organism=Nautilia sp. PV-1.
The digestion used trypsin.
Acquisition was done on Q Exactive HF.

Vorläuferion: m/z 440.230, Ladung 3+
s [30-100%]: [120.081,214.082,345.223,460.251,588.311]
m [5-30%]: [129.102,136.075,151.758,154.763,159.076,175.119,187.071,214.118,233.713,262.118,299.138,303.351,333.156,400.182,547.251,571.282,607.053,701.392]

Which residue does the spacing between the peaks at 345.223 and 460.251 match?
The gap is 115.028, which matches aspartate (D), residue mass 115.027.

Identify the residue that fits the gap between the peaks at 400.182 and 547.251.
They sit 147.069 apart, and that matches phenylalanine (F) (residue mass 147.068).

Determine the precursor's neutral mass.
1317.668 Da [(m/z − 1.00728) × 3].

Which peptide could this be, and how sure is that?
DAVNFAIQDAVR [0.99]

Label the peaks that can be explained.
120.081 Imm-F; 159.076 a2; 175.119 y1; 187.071 b2; 214.118 VN internal; 262.118 NF internal; 333.156 NFA internal; 345.223 y3; 400.182 b4; 460.251 y4; 547.251 b5; 571.282 y5-NH3; 588.311 y5; 701.392 y6